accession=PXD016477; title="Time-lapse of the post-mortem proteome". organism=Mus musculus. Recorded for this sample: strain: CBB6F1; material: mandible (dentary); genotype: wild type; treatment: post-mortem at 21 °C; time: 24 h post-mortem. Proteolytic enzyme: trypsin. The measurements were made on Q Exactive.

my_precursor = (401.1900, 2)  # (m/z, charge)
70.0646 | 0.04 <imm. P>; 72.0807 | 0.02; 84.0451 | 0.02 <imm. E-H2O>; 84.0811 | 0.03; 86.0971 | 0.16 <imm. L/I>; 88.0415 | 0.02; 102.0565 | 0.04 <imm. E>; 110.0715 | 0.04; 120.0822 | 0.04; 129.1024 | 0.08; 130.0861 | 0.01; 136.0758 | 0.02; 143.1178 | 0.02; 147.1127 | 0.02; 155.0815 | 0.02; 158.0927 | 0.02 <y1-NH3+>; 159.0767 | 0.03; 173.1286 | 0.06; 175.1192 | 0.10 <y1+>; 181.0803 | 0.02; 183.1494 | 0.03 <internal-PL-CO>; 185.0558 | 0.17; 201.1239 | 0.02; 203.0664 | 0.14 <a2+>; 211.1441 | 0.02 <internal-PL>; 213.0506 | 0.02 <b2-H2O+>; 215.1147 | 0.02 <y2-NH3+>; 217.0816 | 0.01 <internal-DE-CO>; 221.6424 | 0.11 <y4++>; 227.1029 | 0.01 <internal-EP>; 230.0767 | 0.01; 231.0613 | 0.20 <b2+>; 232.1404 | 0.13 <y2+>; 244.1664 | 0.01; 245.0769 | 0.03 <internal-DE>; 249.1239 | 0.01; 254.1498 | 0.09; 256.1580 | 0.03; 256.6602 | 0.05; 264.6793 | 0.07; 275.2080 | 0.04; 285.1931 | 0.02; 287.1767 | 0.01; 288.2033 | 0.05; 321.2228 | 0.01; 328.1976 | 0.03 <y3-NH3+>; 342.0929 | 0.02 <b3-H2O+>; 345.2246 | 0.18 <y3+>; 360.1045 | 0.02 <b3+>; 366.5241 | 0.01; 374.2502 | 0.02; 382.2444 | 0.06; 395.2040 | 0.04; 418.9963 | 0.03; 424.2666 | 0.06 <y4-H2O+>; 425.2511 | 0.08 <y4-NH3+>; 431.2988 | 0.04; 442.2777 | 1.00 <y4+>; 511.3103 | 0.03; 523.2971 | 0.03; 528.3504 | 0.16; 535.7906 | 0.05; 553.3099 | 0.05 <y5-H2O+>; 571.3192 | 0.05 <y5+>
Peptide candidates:
* DDEPLGR - confident
Modifications: none; Calculated mass: 800.3664 Da; Error: -1.2 ppm; Backbone bonds with an ion: 5 of 6; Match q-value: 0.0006; Protein: Peptidyl-prolyl cis-trans isomerase A (Ppia, P17742); Residues: 13-19; Species: Mus musculus; Termini: one end was not made by the enzyme